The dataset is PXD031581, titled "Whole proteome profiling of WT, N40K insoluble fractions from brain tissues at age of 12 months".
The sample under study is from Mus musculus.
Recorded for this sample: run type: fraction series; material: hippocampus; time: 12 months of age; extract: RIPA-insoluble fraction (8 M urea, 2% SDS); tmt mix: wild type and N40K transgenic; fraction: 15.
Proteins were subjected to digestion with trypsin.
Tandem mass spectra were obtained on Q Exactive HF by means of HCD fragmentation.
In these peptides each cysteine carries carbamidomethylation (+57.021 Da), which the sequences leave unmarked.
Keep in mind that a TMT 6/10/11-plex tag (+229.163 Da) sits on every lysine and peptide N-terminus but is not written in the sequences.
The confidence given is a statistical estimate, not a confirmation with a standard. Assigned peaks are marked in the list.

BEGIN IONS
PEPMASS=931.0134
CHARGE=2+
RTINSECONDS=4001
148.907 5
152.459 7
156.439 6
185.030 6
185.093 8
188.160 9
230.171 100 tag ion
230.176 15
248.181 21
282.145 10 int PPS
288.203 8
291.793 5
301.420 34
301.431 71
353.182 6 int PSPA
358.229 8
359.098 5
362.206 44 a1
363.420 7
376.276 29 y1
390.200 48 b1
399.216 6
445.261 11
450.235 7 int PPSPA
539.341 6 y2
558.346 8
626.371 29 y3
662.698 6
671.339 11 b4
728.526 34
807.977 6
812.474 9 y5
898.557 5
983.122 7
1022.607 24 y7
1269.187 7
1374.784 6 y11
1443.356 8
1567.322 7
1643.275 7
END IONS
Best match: CPPSPAPLSVSYK
How sure: strong, 90%
Molecular formula: C79[13C]8H139N17[15N]2O23S
Calculated mass: 1860.0221 Da
Mass error: -5.3 ppm
Explained intensity: 50%
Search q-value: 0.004
Species: Mus musculus
Neutral mass: 1860.012 Da
Order not fixed by the main ion series: P3-S4, P5-A6, P7-L8, S9-V10